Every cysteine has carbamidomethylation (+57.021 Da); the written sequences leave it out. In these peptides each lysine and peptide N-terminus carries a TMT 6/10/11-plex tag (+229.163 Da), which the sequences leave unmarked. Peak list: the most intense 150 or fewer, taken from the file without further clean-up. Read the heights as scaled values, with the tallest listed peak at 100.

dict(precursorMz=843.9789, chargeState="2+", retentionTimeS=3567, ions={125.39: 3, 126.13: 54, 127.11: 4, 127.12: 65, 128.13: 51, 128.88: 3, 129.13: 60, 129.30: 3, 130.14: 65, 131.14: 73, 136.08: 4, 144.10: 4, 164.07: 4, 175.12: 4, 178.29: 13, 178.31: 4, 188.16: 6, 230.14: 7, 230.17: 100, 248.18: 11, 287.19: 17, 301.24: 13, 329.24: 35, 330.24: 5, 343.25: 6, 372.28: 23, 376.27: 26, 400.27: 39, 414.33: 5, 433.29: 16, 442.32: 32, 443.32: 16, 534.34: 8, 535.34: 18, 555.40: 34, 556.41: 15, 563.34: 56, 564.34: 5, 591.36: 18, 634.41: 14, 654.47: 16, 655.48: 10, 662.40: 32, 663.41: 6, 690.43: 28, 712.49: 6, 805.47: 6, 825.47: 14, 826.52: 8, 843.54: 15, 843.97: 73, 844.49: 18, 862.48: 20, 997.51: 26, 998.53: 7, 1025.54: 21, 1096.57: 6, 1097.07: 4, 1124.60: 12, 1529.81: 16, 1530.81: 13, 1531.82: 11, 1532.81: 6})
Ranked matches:
  GLYVYGDVGTGK 99%
Formula: C72[13C]8H125N15[15N]2O22
Precursor error: +2.3 ppm
Matched intensity: 72%
Order not fixed by the main ion series: G6-D7
Fragment ions:
y1: 376.27
y2: 433.29
y3: 534.34
y4: 591.36
y5: 690.43
y7: 862.48
y8: 1025.54
y9: 1124.60
b1: 287.19
b2: 400.27
b3: 563.34
b4: 662.40
b5: 825.47
b7: 997.51
a2: 372.28
a3: 535.34
a4: 634.41
p^2: 843.97
immonium Y: 136.08
intact tag: 230.17
reporter: 126.13
reporter: 127.12
reporter: 128.13
reporter: 129.13
reporter: 130.14
reporter: 131.14
b3+i: 564.34
b4+i: 663.41

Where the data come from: Organisms in this study: Homo sapiens and Mus musculus. Peptides were generated by digestion with trypsin. MS2 fragmentation method: HCD.